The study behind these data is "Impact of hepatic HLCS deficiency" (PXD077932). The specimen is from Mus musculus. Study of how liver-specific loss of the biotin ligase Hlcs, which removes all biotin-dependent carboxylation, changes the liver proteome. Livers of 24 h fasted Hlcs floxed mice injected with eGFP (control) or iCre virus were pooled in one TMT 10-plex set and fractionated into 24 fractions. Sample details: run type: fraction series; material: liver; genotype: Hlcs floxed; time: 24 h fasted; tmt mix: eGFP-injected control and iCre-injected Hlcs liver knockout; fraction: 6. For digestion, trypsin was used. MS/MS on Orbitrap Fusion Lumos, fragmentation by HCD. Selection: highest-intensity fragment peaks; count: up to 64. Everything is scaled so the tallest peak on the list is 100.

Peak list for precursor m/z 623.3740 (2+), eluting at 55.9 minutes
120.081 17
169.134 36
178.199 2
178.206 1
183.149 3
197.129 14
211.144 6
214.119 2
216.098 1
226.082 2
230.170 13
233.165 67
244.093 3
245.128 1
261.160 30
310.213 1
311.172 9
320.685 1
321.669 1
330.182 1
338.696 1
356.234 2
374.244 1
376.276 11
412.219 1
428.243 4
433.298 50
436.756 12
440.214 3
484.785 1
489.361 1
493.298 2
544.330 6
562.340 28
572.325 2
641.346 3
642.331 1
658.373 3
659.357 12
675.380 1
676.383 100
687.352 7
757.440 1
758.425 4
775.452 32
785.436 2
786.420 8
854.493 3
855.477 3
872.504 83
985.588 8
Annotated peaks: 120.081 imm. F | 169.134 PV-CO internal | 183.149 LP-CO internal | 197.129 PV internal | 211.144 LP internal | 214.119 VN internal | 216.098 NE-CO internal | 226.082 NE-H2O internal | 230.170 intact tag | 233.165 a2 | 244.093 NE internal | 261.160 b2 | 310.213 LPV internal | 311.172 PVN internal | 330.182 y4-NH3^2 | 338.696 y4^2 | 356.234 b3-H2O | 374.244 b3 | 376.276 y1 | 428.243 y6-NH3^2 | 433.298 y2 | 436.756 y6^2 | 440.214 PVNE internal | 484.785 y7-NH3^2 | 493.298 y7^2 | 544.330 y3-H2O | 562.340 y3 | 658.373 y4-H2O | 659.357 y4-NH3 | 676.383 y4 | 757.440 y5-H2O | 758.425 y5-NH3 | 775.452 y5 | 854.493 y6-H2O | 855.477 y6-NH3 | 872.504 y6 | 985.588 y7
Candidate: FILPVNEGK(tmt) - 0.99
PTMs: a TMT 6/10/11-plex tag on K9; Formula: C56[13C]4H97N12[15N]O15; Precursor mass error: +0.2 ppm; Intensity explained: 95%; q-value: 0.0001; Source protein: Ribosome maturation protein SBDS (Sbds, P70122); Taxon: Mus musculus; Observed mass: 1244.733 Da; Order taken from the database: F1-I2